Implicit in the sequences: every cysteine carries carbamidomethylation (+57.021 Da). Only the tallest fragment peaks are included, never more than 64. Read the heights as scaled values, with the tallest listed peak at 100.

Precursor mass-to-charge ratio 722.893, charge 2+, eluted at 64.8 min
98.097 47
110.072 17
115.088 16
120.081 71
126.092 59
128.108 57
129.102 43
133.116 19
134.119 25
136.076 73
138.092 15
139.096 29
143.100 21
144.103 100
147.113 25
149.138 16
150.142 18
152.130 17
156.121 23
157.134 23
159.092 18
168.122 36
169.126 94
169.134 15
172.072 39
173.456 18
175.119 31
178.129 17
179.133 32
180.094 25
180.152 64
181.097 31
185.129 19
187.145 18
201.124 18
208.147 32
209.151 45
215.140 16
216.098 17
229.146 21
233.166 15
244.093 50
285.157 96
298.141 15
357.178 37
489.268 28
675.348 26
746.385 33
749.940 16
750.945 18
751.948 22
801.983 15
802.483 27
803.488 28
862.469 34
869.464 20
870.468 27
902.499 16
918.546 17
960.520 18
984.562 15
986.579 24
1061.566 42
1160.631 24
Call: NGLVTTIAWGIDGK - 0.80; else NGLVTTIAWGLDGK - 0.20
The sequence fits with Ile and with Leu.
Precursor neutral mass: 1443.771 Da
Fragment annotation (best match): 129.102 = y1-H2O, 147.113 = y1, 159.092 = imm. W, 172.072 = b2, 285.157 = b3, 489.268 = y5, 675.348 = y6, 746.385 = y7, 960.520 = y9, 1061.566 = y10, 1160.631 = y11

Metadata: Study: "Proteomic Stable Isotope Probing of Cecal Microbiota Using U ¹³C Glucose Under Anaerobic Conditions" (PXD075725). Sample details: organism: mouse cecal microbiota; treatment: 100% U-13C glucose labelling; medium: deoxygenated M9 medium with 0.3 g/L sodium thioglycolate; setting: anaerobic incubation. Proteins were subjected to digestion with trypsin. The instrument was Orbitrap Fusion Lumos, and the fragmentation method was HCD.